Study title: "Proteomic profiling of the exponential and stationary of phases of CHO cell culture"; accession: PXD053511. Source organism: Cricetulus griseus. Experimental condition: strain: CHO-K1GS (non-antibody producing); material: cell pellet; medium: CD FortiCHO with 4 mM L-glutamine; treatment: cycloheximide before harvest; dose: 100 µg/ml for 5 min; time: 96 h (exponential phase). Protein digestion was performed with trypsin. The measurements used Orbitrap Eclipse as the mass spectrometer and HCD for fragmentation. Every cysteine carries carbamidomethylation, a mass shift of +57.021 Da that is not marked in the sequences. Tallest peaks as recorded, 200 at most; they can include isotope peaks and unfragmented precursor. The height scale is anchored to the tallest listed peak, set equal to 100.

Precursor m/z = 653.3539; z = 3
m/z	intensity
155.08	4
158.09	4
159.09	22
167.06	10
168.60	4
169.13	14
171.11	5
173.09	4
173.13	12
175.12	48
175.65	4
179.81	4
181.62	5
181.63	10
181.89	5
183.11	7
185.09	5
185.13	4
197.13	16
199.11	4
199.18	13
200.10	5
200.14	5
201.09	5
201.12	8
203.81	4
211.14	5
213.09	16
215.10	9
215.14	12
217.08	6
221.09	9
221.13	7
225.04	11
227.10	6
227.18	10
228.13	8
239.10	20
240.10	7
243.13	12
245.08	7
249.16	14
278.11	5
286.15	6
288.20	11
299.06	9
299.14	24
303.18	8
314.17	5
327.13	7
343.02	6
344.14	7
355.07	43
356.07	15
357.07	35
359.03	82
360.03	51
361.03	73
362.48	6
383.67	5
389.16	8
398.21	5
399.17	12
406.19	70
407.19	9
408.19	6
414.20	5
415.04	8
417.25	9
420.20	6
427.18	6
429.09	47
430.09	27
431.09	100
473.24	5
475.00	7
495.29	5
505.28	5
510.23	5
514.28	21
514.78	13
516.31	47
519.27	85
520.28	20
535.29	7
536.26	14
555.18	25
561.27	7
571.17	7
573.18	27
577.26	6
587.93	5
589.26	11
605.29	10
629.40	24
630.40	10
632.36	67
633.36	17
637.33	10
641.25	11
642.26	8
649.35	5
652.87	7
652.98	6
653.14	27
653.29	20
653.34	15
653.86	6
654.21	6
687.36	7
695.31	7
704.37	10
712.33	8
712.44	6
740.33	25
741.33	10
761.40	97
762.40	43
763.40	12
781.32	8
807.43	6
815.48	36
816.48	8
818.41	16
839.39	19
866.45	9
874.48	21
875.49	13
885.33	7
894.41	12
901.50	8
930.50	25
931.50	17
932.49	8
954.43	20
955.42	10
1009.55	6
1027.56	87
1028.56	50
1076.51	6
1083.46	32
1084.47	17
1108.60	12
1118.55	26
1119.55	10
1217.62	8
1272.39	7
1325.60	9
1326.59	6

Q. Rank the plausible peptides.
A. {"YLAQEVNIPDWIVELR": "99%"}

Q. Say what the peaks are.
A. 158.09 is y1-NH3, 159.09 is imm W, 175.12 is y1, 249.16 is a2, 288.20 is y2, 399.17 is internal PDW, 417.25 is y3, 505.28 is y8-H2O++, 514.28 is y8++, 514.78 is y8++ iso1, 516.31 is y4, 605.29 is b5, 629.40 is y5, 630.40 is y5 iso1, 704.37 is b6, 815.48 is y6, 816.48 is y6 iso1, 818.41 is b7, 930.50 is y7, 931.50 is b8, 932.49 is b8 iso1, 1009.55 is y8-H2O, 1027.56 is y8, 1028.56 is y8 iso1

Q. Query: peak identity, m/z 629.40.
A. The peak at m/z 629.40 is assigned to y5, which represents the last 5 residues (IVELR), charge 1+.

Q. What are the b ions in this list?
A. b5, b6, b7 and b8.

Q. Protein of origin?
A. LAS1-like (S. cerevisiae) (A0A8C2N2S0), residues 125 to 140; the same sequence is also encoded elsewhere (other genes: 2).